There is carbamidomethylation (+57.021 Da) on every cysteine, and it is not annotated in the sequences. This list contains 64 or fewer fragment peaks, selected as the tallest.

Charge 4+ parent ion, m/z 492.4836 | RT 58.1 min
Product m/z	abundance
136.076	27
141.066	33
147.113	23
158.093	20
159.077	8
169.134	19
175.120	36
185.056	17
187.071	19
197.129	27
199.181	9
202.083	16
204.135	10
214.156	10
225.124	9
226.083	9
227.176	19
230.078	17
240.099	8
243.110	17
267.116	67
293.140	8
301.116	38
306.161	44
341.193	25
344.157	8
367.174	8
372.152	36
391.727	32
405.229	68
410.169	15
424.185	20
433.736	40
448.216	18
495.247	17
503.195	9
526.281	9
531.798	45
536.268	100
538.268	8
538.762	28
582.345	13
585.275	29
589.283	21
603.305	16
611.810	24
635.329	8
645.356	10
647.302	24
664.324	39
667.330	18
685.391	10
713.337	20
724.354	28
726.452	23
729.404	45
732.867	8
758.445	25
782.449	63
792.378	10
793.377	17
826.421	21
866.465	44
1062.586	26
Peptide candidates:
#1 ADNAMNQCPVHFIQHGK (high)
Mods: only the fixed ones; Elemental formula: C83H127N27O25S2; Intensity explained: 31%; Backbone bonds with an ion: 11 of 16; Measured neutral mass: 1965.905 Da
Fragment annotation: y9++ 531.798, y6 729.404, y7 866.465, y7++ 433.736, b3 301.116, b4 372.152, y12-NH3++ 724.354, y9 1062.586, y3 341.193, y10++ 611.810, y1 147.113, b2 187.071, y11-NH3++ 667.330, y10-NH3++ 603.305, y2 204.135, int(HFIQ) 526.281, b5 503.195, y12++ 732.867, a2 159.077, a4 344.157

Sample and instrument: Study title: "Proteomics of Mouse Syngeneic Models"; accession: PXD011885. Taxonomy: Mus musculus. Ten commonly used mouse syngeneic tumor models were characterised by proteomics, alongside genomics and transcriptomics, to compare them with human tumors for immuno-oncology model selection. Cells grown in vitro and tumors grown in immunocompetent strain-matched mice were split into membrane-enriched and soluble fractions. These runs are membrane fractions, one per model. The sample: strain: RENCA; tumor type: renal cancer; extract: membrane-enriched fraction. Protease: trypsin. The fragmentation method was HCD, and the measurements were made on Q Exactive.